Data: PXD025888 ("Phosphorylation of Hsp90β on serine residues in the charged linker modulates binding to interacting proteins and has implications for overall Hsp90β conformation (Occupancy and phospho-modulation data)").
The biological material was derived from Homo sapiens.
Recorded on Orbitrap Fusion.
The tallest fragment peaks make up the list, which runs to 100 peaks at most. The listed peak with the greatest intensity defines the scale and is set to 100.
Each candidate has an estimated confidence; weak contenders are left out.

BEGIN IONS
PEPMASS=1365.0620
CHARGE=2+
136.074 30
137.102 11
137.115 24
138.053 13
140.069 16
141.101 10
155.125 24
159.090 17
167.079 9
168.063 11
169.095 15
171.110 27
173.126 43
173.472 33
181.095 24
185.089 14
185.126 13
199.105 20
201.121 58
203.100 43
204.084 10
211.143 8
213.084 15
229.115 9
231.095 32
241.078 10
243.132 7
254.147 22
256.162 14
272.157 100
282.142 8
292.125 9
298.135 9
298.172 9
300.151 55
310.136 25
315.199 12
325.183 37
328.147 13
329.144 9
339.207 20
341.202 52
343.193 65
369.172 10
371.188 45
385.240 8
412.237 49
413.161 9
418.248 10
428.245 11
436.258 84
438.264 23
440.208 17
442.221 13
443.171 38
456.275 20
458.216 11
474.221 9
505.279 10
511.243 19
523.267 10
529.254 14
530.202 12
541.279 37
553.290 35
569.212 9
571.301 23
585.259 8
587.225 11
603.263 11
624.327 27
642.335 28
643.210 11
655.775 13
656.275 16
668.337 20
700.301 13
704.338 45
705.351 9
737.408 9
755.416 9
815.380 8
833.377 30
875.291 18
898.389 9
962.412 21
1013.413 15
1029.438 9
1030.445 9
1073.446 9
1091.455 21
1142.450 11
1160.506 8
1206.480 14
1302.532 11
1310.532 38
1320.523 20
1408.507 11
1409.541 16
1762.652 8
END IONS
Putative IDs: {"SLAALDALNT(+79.97)DDENDEEEYEAWK(+8.01)": 0.99}
Modified residues: phosphorylation on T10 and a heavy SILAC label on K23
Chemical formula: C106[13C]6H166N25[15N]2O50P
Monoisotopic mass: 2728.1156 Da
Error: -2.3 ppm
Matched intensity: 54%
Protein match: Microfibrillar-associated protein 1 (MFAP1, P55081)
Protein's organism: Homo sapiens
Order not shown by the fragments: S1-L2, N9-E13
Marked peaks:
272.157: b3
343.193: b4
201.121: b2
300.151: internal ALD
341.202: y2
412.237: y3
704.338: y5
371.188: internal AALD
173.126: a2
541.279: y4
325.183: b4-H2O
553.290: b6-H2O
833.377: y6
136.074: Imm-Y
642.335: b7
624.327: b7-H2O
137.115: y1-H2O
155.125: y1
571.301: b6
438.264: b5-H2O
254.147: b3-H2O
962.412: y7
1091.455: y8
456.275: b5
1320.523: y10
159.090: Imm-W
1409.541: b13
256.162: internal LAA
1206.480: y9
185.126: internal LA
315.199: a4
1302.532: y10-H2O
523.267: y4-H2O
737.408: b8-H2O
229.115: internal LD
1073.446: y8-H2O
705.351: y5 iso1
755.416: b8
815.380: y6-H2O
1762.652: y14-H3PO4